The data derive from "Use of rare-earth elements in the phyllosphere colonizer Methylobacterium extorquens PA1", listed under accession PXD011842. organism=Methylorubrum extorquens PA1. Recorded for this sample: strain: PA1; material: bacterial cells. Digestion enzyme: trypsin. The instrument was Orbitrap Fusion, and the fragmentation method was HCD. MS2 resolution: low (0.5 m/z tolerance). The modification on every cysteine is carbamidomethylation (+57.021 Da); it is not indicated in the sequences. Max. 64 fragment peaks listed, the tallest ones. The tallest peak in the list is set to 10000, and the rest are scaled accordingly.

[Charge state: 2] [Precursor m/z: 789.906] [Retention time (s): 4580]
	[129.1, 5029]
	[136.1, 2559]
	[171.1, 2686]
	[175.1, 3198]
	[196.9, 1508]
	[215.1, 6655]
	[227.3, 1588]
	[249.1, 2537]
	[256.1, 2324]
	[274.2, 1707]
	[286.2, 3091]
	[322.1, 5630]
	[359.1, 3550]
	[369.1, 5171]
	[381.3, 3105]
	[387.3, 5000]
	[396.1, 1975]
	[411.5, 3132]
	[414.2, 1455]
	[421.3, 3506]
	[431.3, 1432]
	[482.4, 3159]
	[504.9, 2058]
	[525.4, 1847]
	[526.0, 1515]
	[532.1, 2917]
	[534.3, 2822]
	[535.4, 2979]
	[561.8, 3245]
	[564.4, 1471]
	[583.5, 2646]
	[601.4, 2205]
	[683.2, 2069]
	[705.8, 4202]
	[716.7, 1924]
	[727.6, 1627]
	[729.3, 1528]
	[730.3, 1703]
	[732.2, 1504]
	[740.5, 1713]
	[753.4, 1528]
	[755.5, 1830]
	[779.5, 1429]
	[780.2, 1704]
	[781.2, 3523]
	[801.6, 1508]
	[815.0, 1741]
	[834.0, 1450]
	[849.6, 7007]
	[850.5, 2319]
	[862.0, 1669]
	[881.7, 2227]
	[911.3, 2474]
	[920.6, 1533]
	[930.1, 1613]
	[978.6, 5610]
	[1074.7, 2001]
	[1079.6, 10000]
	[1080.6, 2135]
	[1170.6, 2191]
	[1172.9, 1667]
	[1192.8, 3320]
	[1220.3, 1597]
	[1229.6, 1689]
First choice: IGDTLTEGEEIVFR (confident)
Modifications: none; Molecular formula: C69H111N17O25; Theoretical neutral mass: 1577.7937 Da; Backbone bonds with an ion: 10 of 13; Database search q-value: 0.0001; Species: Methylorubrum extorquens; Neutral mass: 1577.797 Da; Order taken from the database: I1-G2, G8-E10
Fragment annotation: 171.1: b2 | 175.1: y1 | 286.2: b3 | 322.1: y2 | 369.1: b4-H2O | 387.3: b4 | 421.3: y3 | 482.4: b5-H2O | 534.3: y4 | 583.5: b6-H2O | 601.4: b6 | 730.3: b7 | 781.2: prec-H2O^2+ | 849.6: y7 | 850.5: y7 M+1 | 978.6: y8 | 1079.6: y9 | 1080.6: y9 M+1 | 1192.8: y10